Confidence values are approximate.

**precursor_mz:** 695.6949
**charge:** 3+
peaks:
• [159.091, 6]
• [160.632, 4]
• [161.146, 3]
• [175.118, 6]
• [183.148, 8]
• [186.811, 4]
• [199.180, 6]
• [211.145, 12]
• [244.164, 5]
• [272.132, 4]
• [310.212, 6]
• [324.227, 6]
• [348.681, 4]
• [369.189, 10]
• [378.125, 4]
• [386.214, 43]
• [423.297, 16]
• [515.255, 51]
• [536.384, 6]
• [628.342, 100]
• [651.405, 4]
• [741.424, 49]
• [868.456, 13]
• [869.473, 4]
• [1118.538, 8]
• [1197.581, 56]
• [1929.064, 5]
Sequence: LPLVIDC[+57.0215]GVDDFLIEPNR (99%)
PTMs: carbamidomethylation on C7
Molecular formula: C93H149N23O29S
Theoretical neutral mass: 2084.0612 Da
Precursor mass error: +0.8 ppm
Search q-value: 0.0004
Labelled peaks: 175.118 -> y1, 386.214 -> y3, 515.255 -> y4, 628.342 -> y5, 741.424 -> y6, 1118.538 -> y9, 211.145 -> b2, 324.227 -> b3, 423.297 -> b4, 536.384 -> b5, 651.405 -> b6, 868.456 -> b8, 1197.581 -> b11, 272.132 -> y2-NH3, 369.189 -> y3-NH3, 183.148 -> a2, 310.212 -> int(PLV)

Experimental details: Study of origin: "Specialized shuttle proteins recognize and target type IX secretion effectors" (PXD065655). The biological source of the sample is Flavobacterium johnsoniae. Conditions of this sample: strain: CJ1827 (streptomycin-resistant derivative of ATCC 17061); material: cell lysate; medium: Casitone Yeast Extract (CYE); extract: anti-GFP co-immunoprecipitation after DSSO cross-linking. Digestion enzyme: trypsin. The spectra were recorded on Q Exactive Plus. The peak lists were processed by MaxQuant, which moves fragments of known charge to their 1+ m/z.